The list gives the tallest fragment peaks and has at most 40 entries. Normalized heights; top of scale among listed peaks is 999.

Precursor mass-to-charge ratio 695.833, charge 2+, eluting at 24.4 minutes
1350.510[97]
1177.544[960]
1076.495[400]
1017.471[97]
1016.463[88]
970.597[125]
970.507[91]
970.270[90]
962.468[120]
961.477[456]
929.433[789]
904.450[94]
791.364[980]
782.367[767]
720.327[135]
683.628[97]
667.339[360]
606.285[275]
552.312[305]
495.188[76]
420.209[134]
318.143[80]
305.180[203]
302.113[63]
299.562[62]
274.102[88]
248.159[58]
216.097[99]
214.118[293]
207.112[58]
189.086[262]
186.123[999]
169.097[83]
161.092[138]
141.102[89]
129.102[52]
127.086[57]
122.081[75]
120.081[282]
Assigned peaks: y2 +TK = 248.159; y3 +G = 305.180; y4 +D = 420.209; y5 +W = 606.285; y6 +N = 720.327; y7 +A = 791.364; y8 +I = 904.450; y9 +G = 961.477; y10 +D = 1076.495; y11 +T = 1177.544; b2 +NV = 214.118; y1-H2O = 129.102; a2 = 186.123; int(TDG) = 274.102; int(WD) = 302.113
Plausible peptides:
1) NVTDGIANWDGTK, 0.99
Modified residues: none; Formula: C59H91N17O22; Intensity explained: 54%; Bonds covered: 10 of 12; Neutral mass: 1389.651 Da

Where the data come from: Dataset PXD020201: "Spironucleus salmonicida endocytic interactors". The sample material stems from Spironucleus salmonicida. The study looks at the endocytic system of Giardia lamblia and related metamonads, including clathrin heavy chain (CHC) and light chain across lineages. For Spironucleus salmonicida, HA-tagged CHC interactors were identified by native (non-cross-linked) co-immunoprecipitation, with co-IPs from non-transgenic wild-type parasites as controls. Sample details: extract: native anti-HA co-immunoprecipitation eluate. Proteins were digested with trypsin. Instrument for these spectra: Orbitrap Fusion Lumos.